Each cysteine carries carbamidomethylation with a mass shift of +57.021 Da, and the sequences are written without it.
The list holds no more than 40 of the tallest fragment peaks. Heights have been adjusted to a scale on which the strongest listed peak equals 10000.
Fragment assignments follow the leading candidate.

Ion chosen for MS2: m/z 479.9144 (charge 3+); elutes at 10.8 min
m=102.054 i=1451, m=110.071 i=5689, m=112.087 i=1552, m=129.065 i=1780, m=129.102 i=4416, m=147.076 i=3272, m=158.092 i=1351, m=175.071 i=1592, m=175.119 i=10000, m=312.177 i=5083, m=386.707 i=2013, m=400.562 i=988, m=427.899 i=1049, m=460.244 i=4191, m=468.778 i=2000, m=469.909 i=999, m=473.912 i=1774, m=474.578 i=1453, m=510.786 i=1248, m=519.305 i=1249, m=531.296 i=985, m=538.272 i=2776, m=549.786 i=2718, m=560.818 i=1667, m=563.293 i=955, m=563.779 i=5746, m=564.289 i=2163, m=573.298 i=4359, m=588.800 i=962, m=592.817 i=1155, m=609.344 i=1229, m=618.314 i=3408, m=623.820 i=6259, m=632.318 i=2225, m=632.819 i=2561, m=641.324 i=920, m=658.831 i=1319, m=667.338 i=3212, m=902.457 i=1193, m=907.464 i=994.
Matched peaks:
imm E: 102.054
imm H: 110.071
imm R-NH3: 112.087
a2: 147.076
y1-NH3: 158.092
b2: 175.071
y1: 175.119
y2: 312.177
b7(2+): 386.707
y7(2+): 460.244
precursor-H2O(3+): 473.912
y4: 538.272
b10(2+): 563.779
y9-NH3(2+): 573.298
y10-NH3(2+): 623.820
b11(2+): 632.318
b11(2+) iso1: 632.819
y11-NH3(2+): 667.338
y7-NH3: 902.457
First choice: SSTSRPRQPEHR
Confidence: almost certain, 99%
Calculated monoisotopic mass: 1436.7233 Da
Error: -1.3 ppm
Bond coverage: 6 of 11
Residues whose order the peaks leave open: T3-R5, P6-R7, P9-E10

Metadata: Conditions of this sample: run type: standard. Which fragmentation method? HCD. The sample consists of synthetic peptides.